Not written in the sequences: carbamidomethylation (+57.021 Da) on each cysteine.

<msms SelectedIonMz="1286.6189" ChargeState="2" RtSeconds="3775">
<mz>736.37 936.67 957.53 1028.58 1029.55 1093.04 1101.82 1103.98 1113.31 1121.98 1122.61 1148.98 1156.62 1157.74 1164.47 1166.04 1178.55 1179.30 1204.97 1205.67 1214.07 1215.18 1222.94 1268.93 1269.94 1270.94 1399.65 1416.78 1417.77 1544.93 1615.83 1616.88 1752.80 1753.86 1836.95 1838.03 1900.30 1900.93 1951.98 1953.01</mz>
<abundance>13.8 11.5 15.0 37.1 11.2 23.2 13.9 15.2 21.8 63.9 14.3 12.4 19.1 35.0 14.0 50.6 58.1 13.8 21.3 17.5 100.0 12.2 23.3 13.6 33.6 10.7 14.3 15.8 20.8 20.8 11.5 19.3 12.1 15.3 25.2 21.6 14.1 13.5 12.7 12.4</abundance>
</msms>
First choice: LEGAHLDYEKENSEHFNVEIAK - near certain, 99%
Modified residues: none | Elemental formula: C113H170N30O39 | Calculated mass: 2571.2241 Da | Bonds covered: 10 of 21 | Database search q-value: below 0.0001 | Protein match: DNA-directed RNA polymerase subunit epsilon (rpoY, Q931U1) | Protein positions: 51-72 | Taxon: Staphylococcus aureus | Neutral mass: 2571.223 Da | Order not fixed by the main ion series: L1-E2, G3-A4, H5-L6, Y8-E9, E11-N12, S13-E14, F16-E19, I20-K22
Identified fragments:
ion	m/z
b7	736.37
y8	957.53
b9	1028.58
b9 isotope	1029.55
y18^2	1101.82
b19^2	1121.98
b10	1156.62
y20^2	1166.04
b12	1399.65
y12	1416.78
y13	1544.93
b14	1615.83
b15	1752.80
b15 isotope	1753.86
y15	1836.95
y15 isotope	1838.03
y16	1951.98
y16 isotope	1953.01

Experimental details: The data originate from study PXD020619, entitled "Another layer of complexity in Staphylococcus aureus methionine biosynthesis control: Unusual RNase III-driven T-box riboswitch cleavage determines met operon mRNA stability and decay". Source species: Staphylococcus aureus subsp. aureus str. Newman. Sample conditions: strain: Newman; material: cells; medium: chemically defined medium without methionine; treatment: methionine addition after methionine deprivation; dose: 10 mM methionine; time: 60 min after methionine addition; method: Orbitrap Elite, label-free. Enzyme: trypsin. The data were collected using CID fragmentation. Fragment tolerance: 0.5 m/z.